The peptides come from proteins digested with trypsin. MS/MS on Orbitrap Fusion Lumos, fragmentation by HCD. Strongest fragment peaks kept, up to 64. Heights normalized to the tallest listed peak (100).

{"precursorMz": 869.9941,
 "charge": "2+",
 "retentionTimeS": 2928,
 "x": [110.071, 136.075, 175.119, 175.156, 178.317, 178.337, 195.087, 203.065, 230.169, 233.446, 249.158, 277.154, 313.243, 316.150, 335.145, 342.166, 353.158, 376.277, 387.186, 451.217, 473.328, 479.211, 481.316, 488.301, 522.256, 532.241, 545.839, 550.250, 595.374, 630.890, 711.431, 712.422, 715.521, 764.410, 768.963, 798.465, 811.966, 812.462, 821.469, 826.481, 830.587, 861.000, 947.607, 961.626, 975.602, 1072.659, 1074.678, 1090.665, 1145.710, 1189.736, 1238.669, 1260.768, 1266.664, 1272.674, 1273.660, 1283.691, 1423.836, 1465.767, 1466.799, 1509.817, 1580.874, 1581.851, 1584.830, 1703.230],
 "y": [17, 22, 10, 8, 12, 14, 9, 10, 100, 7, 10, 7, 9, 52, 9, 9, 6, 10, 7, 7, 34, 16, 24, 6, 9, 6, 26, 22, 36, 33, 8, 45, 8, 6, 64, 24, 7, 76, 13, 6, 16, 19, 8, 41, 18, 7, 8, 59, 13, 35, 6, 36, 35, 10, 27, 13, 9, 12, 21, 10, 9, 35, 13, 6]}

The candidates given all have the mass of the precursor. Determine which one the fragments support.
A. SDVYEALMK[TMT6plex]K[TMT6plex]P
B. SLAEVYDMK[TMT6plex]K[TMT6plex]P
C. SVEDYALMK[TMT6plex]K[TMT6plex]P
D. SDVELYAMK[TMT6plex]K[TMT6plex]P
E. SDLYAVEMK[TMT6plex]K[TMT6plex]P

E (SDLYAVEMK[TMT6plex]K[TMT6plex]P). The counts of b and y ions that match are 8 for A, 6 for B, 9 for C, 8 for D and 19 for E.

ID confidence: 99%
Identified fragments: 230.169: cleaved tag, 812.462: b10^2, 768.963: y9^2, 1090.665: y5, 316.150: b3, 712.422: y8^2, 961.626: y4, 1260.768: y7, 595.374: y6^2, 1189.736: y6, 1266.664: b9, 473.328: y2, 630.890: y7^2, 545.839: y5^2, 136.075: imm(Y), 550.250: b5, 975.602: internal EMK[TMT6plex]K[TMT6plex], 479.211: b4, 830.587: y3, 203.065: b2, 249.158: internal LY-CO, 522.256: a5, 1423.836: y8, 715.521: internal K[TMT6plex]K[TMT6plex], 1072.659: y5-H2O, 277.154: internal LY, 451.217: a4, 826.481: y10^2, 532.241: b5-H2O, 1238.669: a9